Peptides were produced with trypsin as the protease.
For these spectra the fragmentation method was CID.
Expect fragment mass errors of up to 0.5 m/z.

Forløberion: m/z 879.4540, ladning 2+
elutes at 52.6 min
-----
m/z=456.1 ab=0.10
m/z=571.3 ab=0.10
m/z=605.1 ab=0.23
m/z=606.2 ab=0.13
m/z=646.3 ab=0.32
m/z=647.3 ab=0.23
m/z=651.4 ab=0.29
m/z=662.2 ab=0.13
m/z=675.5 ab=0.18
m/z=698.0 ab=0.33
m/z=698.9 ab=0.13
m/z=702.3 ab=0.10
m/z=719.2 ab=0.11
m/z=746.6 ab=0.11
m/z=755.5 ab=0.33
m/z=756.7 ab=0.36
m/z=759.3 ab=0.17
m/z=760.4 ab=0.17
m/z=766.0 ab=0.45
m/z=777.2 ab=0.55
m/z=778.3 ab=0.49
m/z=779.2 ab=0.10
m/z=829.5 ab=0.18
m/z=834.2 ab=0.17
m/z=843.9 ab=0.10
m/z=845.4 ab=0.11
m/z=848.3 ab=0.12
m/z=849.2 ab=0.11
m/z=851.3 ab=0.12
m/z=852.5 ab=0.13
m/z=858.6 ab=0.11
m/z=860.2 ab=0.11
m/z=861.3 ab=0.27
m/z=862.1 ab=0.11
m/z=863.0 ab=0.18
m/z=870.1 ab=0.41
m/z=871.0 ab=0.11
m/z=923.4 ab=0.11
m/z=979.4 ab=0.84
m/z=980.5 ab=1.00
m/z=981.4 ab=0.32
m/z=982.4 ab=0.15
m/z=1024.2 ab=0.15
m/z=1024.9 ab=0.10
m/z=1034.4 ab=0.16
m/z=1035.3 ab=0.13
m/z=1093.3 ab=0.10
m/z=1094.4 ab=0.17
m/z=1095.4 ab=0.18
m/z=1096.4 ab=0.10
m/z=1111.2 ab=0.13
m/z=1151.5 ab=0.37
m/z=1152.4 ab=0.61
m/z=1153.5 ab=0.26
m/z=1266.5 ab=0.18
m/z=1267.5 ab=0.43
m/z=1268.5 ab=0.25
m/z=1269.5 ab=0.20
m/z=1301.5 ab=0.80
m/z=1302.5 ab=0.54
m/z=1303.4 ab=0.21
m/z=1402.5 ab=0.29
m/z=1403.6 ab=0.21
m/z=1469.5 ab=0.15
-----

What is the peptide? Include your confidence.
LLHALGGDDFLGM[Oxidation]LNR
ID confidence: confident, 98%

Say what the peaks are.
  1152.4 b11
  777.2 b8
  870.1 parent-H2O++
  698.0 y13++
  605.1 b6
  759.3 b8-H2O
  1469.5 b14
  662.2 b7
  848.3 y7-H2O
  719.2 y6

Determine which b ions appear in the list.
b6, b7, b8, b11 and b14.

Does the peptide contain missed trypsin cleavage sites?
No missed sites.

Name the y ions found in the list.
y6 and y13.

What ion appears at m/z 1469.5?
The ion b14 gives the peak at m/z 1469.5; it corresponds to the first 14 residues (LLHALGGDDFLGML), charge 1+.